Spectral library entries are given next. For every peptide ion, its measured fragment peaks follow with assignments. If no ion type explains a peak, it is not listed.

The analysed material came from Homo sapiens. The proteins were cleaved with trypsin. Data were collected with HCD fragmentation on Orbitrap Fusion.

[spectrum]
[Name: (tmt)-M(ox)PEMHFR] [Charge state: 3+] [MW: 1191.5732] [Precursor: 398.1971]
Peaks
120.080/0.202 (F immonium)
158.092/0.162 (y1-NH3+)
175.119/0.717 (y1+)
230.126/0.624 (y3++)
230.170/0.854 (cleaved tag)
257.138/0.131 (int HF-CO)
269.106/0.227 (int MH)
285.134/0.121 (int HF)
295.646/0.177 (y4++)
305.159/0.121 (y2-NH3+)
322.186/0.992 (y2+)
376.865/0.120 (precursor-CH4SO+++)
377.204/1.000 (b1+)
442.218/0.150 (y3-NH3+)
459.244/0.967 (y3+)
539.301/0.793 (b3-CH4SO+)
590.283/0.497 (y4+)
701.317/0.129 (y5-H2O+)
719.327/0.129 (y5+)
Confidence: 0.99

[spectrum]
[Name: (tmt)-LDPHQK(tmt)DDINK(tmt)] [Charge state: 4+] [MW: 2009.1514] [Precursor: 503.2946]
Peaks
230.169/0.411 (cleaved tag)
376.271/0.153 (y1+)
458.283/0.718 (b2+)
490.311/0.094 (y2+)
595.861/0.125 (y6++)
659.892/0.123 (y7++)
700.416/0.143 (y4-H2O+)
728.411/1.000 (y8++)
Confidence: 0.99

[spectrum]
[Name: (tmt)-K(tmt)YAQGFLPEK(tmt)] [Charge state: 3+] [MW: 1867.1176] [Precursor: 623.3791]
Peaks
120.081/0.315 (F immonium)
136.075/0.150 (Y immonium)
230.170/1.000 (cleaved tag)
301.686/0.142 (y3++)
376.275/0.797 (y1+)
475.291/0.177 (b4++)
487.307/0.103 (y2-H2O+)
503.807/0.490 (b5++)
577.340/0.366 (b6++)
587.427/0.091 (b1+)
602.369/0.766 (y3+)
715.452/0.108 (y4+)
1006.610/0.100 (b5+)
1153.673/0.112 (b6+)
Confidence: 0.99

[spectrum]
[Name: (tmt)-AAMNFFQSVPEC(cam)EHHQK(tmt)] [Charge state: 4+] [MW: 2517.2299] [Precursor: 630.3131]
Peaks
120.080/1.000 (F immonium)
230.169/0.699 (cleaved tag)
372.243/0.074 (b2+)
376.273/0.171 (y1+)
387.130/0.073 (int PEC(cam))
503.285/0.103 (b3+)
504.335/0.214 (y2+)
617.324/0.444 (b4+)
641.389/0.203 (y3+)
647.313/0.340 (y8++)
736.397/0.108 (a5+)
764.394/0.321 (b5+)
778.449/0.079 (y4+)
Confidence: 0.99